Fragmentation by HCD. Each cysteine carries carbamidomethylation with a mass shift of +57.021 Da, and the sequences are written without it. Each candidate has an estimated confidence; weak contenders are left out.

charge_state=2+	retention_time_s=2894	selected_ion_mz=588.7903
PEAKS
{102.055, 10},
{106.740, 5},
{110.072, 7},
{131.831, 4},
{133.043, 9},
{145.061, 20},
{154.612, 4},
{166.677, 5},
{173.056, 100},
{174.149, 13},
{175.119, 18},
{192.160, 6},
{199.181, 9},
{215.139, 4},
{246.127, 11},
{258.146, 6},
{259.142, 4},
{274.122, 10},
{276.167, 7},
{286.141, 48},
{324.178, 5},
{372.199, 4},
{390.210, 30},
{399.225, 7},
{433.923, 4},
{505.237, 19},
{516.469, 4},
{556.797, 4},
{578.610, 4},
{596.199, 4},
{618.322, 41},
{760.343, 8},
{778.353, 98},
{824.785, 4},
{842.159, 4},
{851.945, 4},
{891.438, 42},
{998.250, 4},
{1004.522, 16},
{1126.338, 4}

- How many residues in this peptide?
  9 residues in total.

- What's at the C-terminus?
  It is arginine (R).

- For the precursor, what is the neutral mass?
  Take the m/z, subtract 1.00728, multiply what remains by 2, and you get 1175.566 Da.

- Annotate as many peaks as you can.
  y1: 175.119
y2: 276.167
y3: 390.210
y4: 505.237
y5: 618.322
y6: 778.353
y7: 891.438
y8: 1004.522
b1: 173.056
b2: 286.141
b3: 399.225
y2-NH3: 259.142
y3-H2O: 372.199
y6-H2O: 760.343
a1: 145.061
a2: 258.146
int(LC-CO): 246.127
int(LC): 274.122
imm(E): 102.055
imm(C(cam)): 133.043

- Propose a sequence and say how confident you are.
  * [+43.0058]-ELLCLDNTR - 0.99

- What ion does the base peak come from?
  The identity of the m/z 173.056 peak is b1: the first residue (E), charge 1+.

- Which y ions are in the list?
  y1, y2, y3, y4, y5, y6, y7 and y8.

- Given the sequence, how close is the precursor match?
  The error is +4.7 ppm relative to the theoretical m/z of 588.7875.